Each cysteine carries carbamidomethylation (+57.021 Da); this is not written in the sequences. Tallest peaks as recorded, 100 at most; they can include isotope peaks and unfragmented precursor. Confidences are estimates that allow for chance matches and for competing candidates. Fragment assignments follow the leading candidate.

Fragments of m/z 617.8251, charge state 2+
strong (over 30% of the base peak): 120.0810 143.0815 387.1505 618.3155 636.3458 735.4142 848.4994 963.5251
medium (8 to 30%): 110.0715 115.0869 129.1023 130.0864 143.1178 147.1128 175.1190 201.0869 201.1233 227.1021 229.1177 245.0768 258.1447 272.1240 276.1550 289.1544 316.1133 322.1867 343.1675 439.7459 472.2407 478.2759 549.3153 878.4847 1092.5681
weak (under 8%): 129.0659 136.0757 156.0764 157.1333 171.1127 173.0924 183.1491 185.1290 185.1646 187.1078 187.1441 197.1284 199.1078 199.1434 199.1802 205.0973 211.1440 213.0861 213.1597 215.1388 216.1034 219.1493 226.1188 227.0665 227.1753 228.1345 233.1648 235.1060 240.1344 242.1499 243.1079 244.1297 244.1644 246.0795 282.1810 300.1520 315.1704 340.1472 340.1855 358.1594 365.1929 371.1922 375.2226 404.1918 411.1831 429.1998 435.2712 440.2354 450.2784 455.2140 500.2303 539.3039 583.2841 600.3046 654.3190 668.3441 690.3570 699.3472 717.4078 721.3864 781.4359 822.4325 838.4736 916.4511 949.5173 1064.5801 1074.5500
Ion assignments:
175.1190,y1 +R
322.1867,y2 +F
435.2712,y3 +I
549.3153,y4 +N
636.3458,y5 +S
735.4142,y6 +V
848.4994,y7 +I
963.5251,y8 +D
1092.5681,y9 +E
143.0815,b2 +AA
272.1240,b3 +E
387.1505,b4 +D
500.2303,b5 +I
717.4078,y6-H2O
1074.5500,y9-H2O
115.0869,a2
244.1297,a3
472.2407,a5
173.0924,internal AE-CO
185.1646,internal IV-CO
187.1078,internal VS
201.0869,internal AE
201.1233,internal DI-CO
213.1597,internal IV
227.0665,internal ED-H2O
228.1345,internal NI
229.1177,internal DI
245.0768,internal ED
316.1133,internal AED
340.1472,internal EDI-H2O
358.1594,internal EDI
429.1998,internal AEDI
120.0810,Imm-F
246.0795,internal ED isotope
Shortlist:
  AAEDIVSNIFR (confident, 99%)
Elemental formula: C54H87N15O18 | Calculated monoisotopic mass: 1233.6354 Da | Cleavages seen: 9 of 10 | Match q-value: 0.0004 | Measured neutral mass: 1233.636 Da | Residues the ladder does not order: none

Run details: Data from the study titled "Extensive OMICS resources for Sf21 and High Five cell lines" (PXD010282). The study's record names Spodoptera frugiperda and Trichoplusia ni. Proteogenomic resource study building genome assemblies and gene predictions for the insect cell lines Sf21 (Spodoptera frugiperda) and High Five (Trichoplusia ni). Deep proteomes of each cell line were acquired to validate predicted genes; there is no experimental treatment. Experimental condition: strain: Sf21; material: cells; extract: tryptic peptides, high pH reversed-phase prefractionated; method: MaxQuant Andromeda peak list, HCD FTMS. The protease used was trypsin. The software merged each recognised isotope cluster into one peak at charge 1.